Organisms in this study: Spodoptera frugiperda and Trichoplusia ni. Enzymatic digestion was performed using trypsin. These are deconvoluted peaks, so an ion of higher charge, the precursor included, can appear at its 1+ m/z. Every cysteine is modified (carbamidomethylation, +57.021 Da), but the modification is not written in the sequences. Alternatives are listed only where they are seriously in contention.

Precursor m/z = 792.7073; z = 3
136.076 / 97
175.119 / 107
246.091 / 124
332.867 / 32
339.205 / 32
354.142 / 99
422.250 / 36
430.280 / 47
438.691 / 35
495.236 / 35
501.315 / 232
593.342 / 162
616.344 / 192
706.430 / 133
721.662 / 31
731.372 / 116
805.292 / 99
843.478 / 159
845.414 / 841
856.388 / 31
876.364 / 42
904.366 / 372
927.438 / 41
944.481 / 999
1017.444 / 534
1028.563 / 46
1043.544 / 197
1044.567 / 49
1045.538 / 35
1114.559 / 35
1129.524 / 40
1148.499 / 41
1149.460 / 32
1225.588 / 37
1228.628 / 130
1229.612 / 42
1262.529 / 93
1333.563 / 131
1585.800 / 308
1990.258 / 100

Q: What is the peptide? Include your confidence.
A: YMNGHSDVIMGGAVVNDDALAAR (0.99)

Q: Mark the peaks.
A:
| m/z | ion |
|---|---|
| 136.076 | imm. Y |
| 175.119 | y1 |
| 246.091 | internal MN |
| 430.280 | y4 |
| 501.315 | y5 |
| 616.344 | y6 |
| 731.372 | y7 |
| 805.292 | b7 |
| 845.414 | y8 |
| 876.364 | a8 |
| 904.366 | b8 |
| 927.438 | y9-NH3 |
| 944.481 | y9 |
| 1017.444 | b9 |
| 1043.544 | y10 |
| 1148.499 | b10 |
| 1228.628 | y13 |
| 1262.529 | b12 |
| 1333.563 | b13 |

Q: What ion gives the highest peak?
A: m/z 944.481, ion y9, the last 9 residues (VNDDALAAR), charge 1+.